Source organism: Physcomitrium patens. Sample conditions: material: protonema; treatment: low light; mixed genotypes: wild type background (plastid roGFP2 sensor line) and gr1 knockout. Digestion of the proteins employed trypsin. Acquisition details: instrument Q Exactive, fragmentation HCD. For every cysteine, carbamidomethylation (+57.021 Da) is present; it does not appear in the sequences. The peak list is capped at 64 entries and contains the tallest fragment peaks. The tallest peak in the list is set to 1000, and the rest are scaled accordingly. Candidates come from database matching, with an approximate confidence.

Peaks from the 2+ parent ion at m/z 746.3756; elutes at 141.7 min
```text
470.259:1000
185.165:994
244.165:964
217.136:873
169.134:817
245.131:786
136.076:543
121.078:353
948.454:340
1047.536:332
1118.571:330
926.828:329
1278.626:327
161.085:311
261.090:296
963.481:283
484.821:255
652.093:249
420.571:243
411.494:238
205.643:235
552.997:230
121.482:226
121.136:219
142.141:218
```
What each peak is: 136.076: immonium Y | 217.136: a2 | 244.165: y2 | 245.131: b2 | 261.090: ME internal | 470.259: y4 | 948.454: y8 | 1047.536: y9 | 1118.571: y10
Candidate peptides:
1. LMEAVDSYIPEPK (prob. 99%)
PTMs: none
Formula: C67H106N14O22S
Theoretical neutral mass: 1490.7327 Da
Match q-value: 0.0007